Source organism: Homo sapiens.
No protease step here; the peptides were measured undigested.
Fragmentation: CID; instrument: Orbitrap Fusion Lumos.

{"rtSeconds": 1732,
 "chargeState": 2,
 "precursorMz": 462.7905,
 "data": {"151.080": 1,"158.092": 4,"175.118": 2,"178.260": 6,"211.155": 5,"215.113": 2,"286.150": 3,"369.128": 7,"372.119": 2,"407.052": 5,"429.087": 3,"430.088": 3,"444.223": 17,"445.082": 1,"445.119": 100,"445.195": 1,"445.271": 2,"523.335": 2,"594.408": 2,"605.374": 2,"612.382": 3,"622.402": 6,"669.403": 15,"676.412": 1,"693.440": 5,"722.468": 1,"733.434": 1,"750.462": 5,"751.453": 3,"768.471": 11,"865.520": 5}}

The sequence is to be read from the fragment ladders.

Given a precursor m/z of 462.7905 and a charge of 2+, the neutral mass equals 923.566 Da.

Take water plus a proton (19.018) as the start and read the y series from the C-terminus:
y1 175.118: +156.100 = R
y ion 612.382: +437.264 = an unassigned stretch
y ion 669.403: +57.021 = G
y ion 768.471: +99.068 = V
Taking the last y ion from MH+ leaves 156.10 = R

b ladder from the N-terminus, baseline proton = 1.007:
b ion 523.335: +522.328 = an unassigned stretch
b ion 622.402: +99.067 = V
b ion 693.440: +71.038 = A
b ion 750.462: +57.022 = G
Difference between MH+ less water and the last b ion: 156.10 = R

Across the two ladders, b 523.335 to the complement of y 612.382: 210.14 = a gap, perhaps L/I + P

From these steps alone: RVG{210.14}VAGR.

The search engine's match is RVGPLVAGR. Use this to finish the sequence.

210.14 = PL (calculated 210.137)
Whole peptide: calculated 923.566 Da, measured 923.566.

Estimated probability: 0.99
Annotation: 158.09: y1-NH3, 175.12: y1, 215.11: y2-NH3, 286.15: y3-NH3, 523.34: b5, 594.41: a6, 605.37: b6-NH3, 612.38: y6, 622.40: b6, 669.40: y7, 676.41: b7-NH3, 693.44: b7, 722.47: a8, 733.43: b8-NH3, 750.46: b8, 768.47: y8